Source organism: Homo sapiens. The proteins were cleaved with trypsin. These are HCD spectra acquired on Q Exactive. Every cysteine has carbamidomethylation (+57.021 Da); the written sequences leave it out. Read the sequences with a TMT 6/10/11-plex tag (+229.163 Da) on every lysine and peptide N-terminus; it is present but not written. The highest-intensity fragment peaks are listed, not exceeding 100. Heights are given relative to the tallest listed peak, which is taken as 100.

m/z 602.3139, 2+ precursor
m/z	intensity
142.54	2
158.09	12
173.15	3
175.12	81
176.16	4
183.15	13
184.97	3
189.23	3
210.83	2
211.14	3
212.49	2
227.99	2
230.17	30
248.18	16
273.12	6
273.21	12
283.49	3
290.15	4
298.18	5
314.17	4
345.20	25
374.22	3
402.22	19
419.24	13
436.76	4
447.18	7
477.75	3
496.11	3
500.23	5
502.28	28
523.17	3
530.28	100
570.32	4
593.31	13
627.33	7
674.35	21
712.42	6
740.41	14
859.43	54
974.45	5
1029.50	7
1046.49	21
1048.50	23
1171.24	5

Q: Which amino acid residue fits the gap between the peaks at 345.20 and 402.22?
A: The spacing comes out at 57.02. That corresponds to glycine (G), residue mass 57.02.

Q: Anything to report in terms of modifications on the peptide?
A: The answer is no.

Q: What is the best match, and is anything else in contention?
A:
#1 DGQPISSDR	high

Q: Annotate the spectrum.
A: 158.09 -> y1-NH3, 175.12 -> y1, 183.15 -> internal PI-CO, 211.14 -> internal PI, 230.17 -> whole tag, 273.12 -> y2-NH3, 290.15 -> y2, 298.18 -> internal PIS, 345.20 -> b1, 374.22 -> a2, 402.22 -> b2, 447.18 -> y4-NH3, 500.23 -> internal PISSD, 502.28 -> a3, 530.28 -> b3, 593.31 -> parent-H2O++, 627.33 -> b4, 674.35 -> y6, 712.42 -> a5, 740.41 -> b5, 859.43 -> y8, 1029.50 -> b8

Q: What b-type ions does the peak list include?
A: b1, b2, b3, b4, b5 and b8.

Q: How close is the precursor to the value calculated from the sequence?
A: Error +3.2 ppm vs. calculated m/z 602.3120.